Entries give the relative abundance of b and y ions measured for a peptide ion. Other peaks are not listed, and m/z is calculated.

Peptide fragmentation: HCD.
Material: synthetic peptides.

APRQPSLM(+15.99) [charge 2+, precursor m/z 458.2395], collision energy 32
productMz 166.053; relInt 100; ion y(1)
productMz 169.097; relInt 4; ion b(2)
productMz 275.658; relInt 2; ion b(5)(2+)
productMz 279.137; relInt 22; ion y(2)
productMz 319.174; relInt 9; ion b(6)(2+)
productMz 325.198; relInt 12; ion b(3)
productMz 366.169; relInt 2; ion y(3)
productMz 375.716; relInt 2; ion b(7)(2+)
productMz 422.721; relInt 12; ion y(7)(2+)
productMz 453.257; relInt 25; ion b(4)
productMz 463.222; relInt 8; ion y(4)
productMz 550.310; relInt 2; ion b(5)
productMz 637.342; relInt 33; ion b(6)
productMz 747.382; relInt 9; ion y(6)
productMz 750.426; relInt 44; ion b(7)
productMz 844.435; relInt 6; ion y(7)

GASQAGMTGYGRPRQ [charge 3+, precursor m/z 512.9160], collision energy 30
productMz 129.066; relInt 9; ion b(2)
productMz 147.076; relInt 6; ion y(1)
productMz 216.098; relInt 17; ion b(3)
productMz 344.156; relInt 1; ion b(4)
productMz 400.230; relInt 3; ion y(3)
productMz 415.194; relInt 2; ion b(5)
productMz 417.222; relInt 3; ion y(7)(2+)
productMz 467.746; relInt 8; ion y(8)(2+)
productMz 533.267; relInt 10; ion y(9)(2+)
productMz 561.777; relInt 71; ion y(10)(2+)
productMz 597.296; relInt 100; ion y(11)(2+)
productMz 661.325; relInt 17; ion y(12)(2+)
productMz 695.836; relInt 2; ion b(14)(2+)
productMz 704.841; relInt 22; ion y(13)(2+)

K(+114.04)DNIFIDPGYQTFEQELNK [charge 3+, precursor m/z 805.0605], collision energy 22
productMz 147.113; relInt 11; ion y(1)
productMz 261.156; relInt 16; ion y(2)
productMz 374.240; relInt 6; ion y(3)
productMz 454.230; relInt 5; ion y(7)(2+)
productMz 480.743; relInt 5; ion b(7)(2+)
productMz 503.282; relInt 10; ion y(4)
productMz 557.780; relInt 4; ion b(9)(2+)
productMz 568.783; relInt 6; ion y(9)(2+)
productMz 585.299; relInt 26; ion b(4)
productMz 631.341; relInt 10; ion y(5)
productMz 639.312; relInt 9; ion b(10)(2+)
productMz 650.314; relInt 5; ion y(10)(2+)
productMz 703.341; relInt 9; ion b(11)(2+)
productMz 727.352; relInt 100; ion y(12)(2+)
productMz 732.367; relInt 21; ion b(5)
productMz 753.865; relInt 14; ion b(12)(2+)
productMz 760.384; relInt 26; ion y(6)
productMz 784.865; relInt 23; ion y(13)(2+)
productMz 845.452; relInt 35; ion b(6)
productMz 907.452; relInt 30; ion y(7)
productMz 914.941; relInt 12; ion y(15)(2+)
productMz 960.479; relInt 69; ion b(7)
productMz 1008.500; relInt 46; ion y(8)
productMz 1020.471; relInt 12; ion b(16)(2+)
productMz 1077.013; relInt 10; ion b(17)(2+)
productMz 1114.553; relInt 22; ion b(9)
productMz 1136.558; relInt 34; ion y(9)
productMz 1277.616; relInt 15; ion b(10)

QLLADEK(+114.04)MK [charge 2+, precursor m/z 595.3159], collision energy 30
productMz 147.113; relInt 18; ion y(1)
productMz 242.150; relInt 24; ion b(2)
productMz 278.153; relInt 9; ion y(2)
productMz 355.234; relInt 11; ion b(3)
productMz 418.203; relInt 3; ion y(6)(2+)
productMz 474.745; relInt 12; ion y(7)(2+)
productMz 520.291; relInt 17; ion y(3)
productMz 649.334; relInt 31; ion y(4)
productMz 764.361; relInt 64; ion y(5)
productMz 835.398; relInt 100; ion y(6)
productMz 948.482; relInt 87; ion y(7)
productMz 1061.566; relInt 6; ion y(8)

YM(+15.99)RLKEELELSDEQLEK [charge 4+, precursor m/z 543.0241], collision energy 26
productMz 147.113; relInt 10; ion y(1)
productMz 259.153; relInt 2; ion y(4)(2+)
productMz 276.155; relInt 8; ion y(2)
productMz 311.106; relInt 1; ion b(2)
productMz 323.674; relInt 1; ion y(5)(2+)
productMz 354.697; relInt 1; ion b(5)(2+)
productMz 381.187; relInt 5; ion y(6)(2+)
productMz 389.239; relInt 14; ion y(3)
productMz 403.538; relInt 9; ion b(9)(3+)
productMz 424.703; relInt 12; ion y(7)(2+)
productMz 441.232; relInt 2; ion b(10)(3+)
productMz 467.207; relInt 1; ion b(3)
productMz 470.243; relInt 7; ion b(11)(3+)
productMz 481.245; relInt 4; ion y(8)(2+)
productMz 483.739; relInt 4; ion b(7)(2+)
productMz 517.298; relInt 15; ion y(4)
productMz 540.281; relInt 24; ion b(8)(2+)
productMz 551.599; relInt 1; ion b(13)(3+)
productMz 580.291; relInt 4; ion b(4)
productMz 604.803; relInt 100; ion b(9)(2+)
productMz 646.341; relInt 21; ion y(5)
productMz 661.345; relInt 41; ion b(10)(2+)
productMz 704.861; relInt 6; ion b(11)(2+)
productMz 708.386; relInt 3; ion b(5)
productMz 761.368; relInt 37; ion y(6)
productMz 762.374; relInt 31; ion b(12)(2+)
productMz 826.895; relInt 7; ion b(13)(2+)
productMz 837.429; relInt 1; ion b(6)
productMz 848.400; relInt 39; ion y(7)
productMz 890.925; relInt 9; ion b(14)(2+)
productMz 961.484; relInt 6; ion y(8)
productMz 966.471; relInt 1; ion b(7)

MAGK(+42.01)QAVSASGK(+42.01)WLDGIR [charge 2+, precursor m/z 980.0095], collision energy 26
productMz 175.119; relInt 9; ion y(1)
productMz 345.224; relInt 25; ion y(3)
productMz 430.212; relInt 16; ion b(4)
productMz 460.251; relInt 10; ion y(4)
productMz 558.270; relInt 9; ion b(5)
productMz 573.336; relInt 9; ion y(5)
productMz 629.308; relInt 19; ion b(6)
productMz 728.376; relInt 17; ion b(7)
productMz 759.415; relInt 18; ion y(6)
productMz 986.542; relInt 23; ion y(8)
productMz 1073.574; relInt 30; ion y(9)
productMz 1144.611; relInt 31; ion y(10)
productMz 1231.643; relInt 100; ion y(11)
productMz 1330.711; relInt 47; ion y(12)
productMz 1401.749; relInt 37; ion y(13)
productMz 1529.807; relInt 30; ion y(14)

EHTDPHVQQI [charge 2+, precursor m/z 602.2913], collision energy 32
productMz 132.102; relInt 8; ion y(1)
productMz 260.160; relInt 21; ion y(2)
productMz 267.109; relInt 100; ion b(2)
productMz 359.151; relInt 15; ion b(6)(2+)
productMz 368.156; relInt 10; ion b(3)
productMz 388.219; relInt 9; ion y(3)
productMz 408.685; relInt 8; ion b(7)(2+)
productMz 472.715; relInt 21; ion b(8)(2+)
productMz 483.183; relInt 50; ion b(4)
productMz 487.287; relInt 5; ion y(4)
productMz 536.744; relInt 11; ion b(9)(2+)
productMz 537.770; relInt 8; ion y(9)(2+)
productMz 580.236; relInt 4; ion b(5)
productMz 624.346; relInt 11; ion y(5)
productMz 717.295; relInt 22; ion b(6)
productMz 721.399; relInt 98; ion y(6)
productMz 816.363; relInt 18; ion b(7)
productMz 836.426; relInt 4; ion y(7)
productMz 937.474; relInt 19; ion y(8)
productMz 944.422; relInt 14; ion b(8)
productMz 1072.481; relInt 2; ion b(9)

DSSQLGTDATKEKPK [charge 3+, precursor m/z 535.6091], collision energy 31
productMz 147.113; relInt 2; ion y(1)
productMz 203.066; relInt 18; ion b(2)
productMz 244.166; relInt 13; ion y(2)
productMz 290.098; relInt 1; ion b(3)
productMz 372.261; relInt 4; ion y(3)
productMz 401.245; relInt 4; ion y(7)(2+)
productMz 418.157; relInt 6; ion b(4)
productMz 458.759; relInt 3; ion y(8)(2+)
productMz 501.303; relInt 3; ion y(4)
productMz 509.282; relInt 8; ion y(9)(2+)
productMz 531.241; relInt 4; ion b(5)
productMz 537.793; relInt 100; ion y(10)(2+)
productMz 594.335; relInt 92; ion y(11)(2+)
productMz 629.398; relInt 3; ion y(5)
productMz 658.364; relInt 18; ion y(12)(2+)
productMz 701.880; relInt 51; ion y(13)(2+)
productMz 730.446; relInt 4; ion y(6)
productMz 801.483; relInt 2; ion y(7)
productMz 916.510; relInt 3; ion y(8)
productMz 1017.557; relInt 2; ion y(9)
productMz 1074.579; relInt 5; ion y(10)
productMz 1187.663; relInt 2; ion y(11)

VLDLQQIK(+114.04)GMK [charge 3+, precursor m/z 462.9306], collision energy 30
productMz 147.113; relInt 42; ion y(1)
productMz 213.160; relInt 31; ion b(2)
productMz 278.153; relInt 7; ion y(2)
productMz 289.160; relInt 2; ion y(4)(2+)
productMz 328.187; relInt 31; ion b(3)
productMz 335.175; relInt 64; ion y(3)
productMz 345.702; relInt 2; ion y(5)(2+)
productMz 441.271; relInt 11; ion b(4)
productMz 473.761; relInt 11; ion y(7)(2+)
productMz 530.303; relInt 16; ion y(8)(2+)
productMz 569.329; relInt 10; ion b(5)
productMz 577.313; relInt 100; ion y(4)
productMz 587.816; relInt 18; ion y(9)(2+)
productMz 644.358; relInt 21; ion y(10)(2+)
productMz 690.397; relInt 58; ion y(5)
productMz 697.388; relInt 9; ion b(6)
productMz 818.455; relInt 59; ion y(6)
productMz 946.514; relInt 32; ion y(7)
productMz 1059.598; relInt 6; ion y(8)
productMz 1174.625; relInt 4; ion y(9)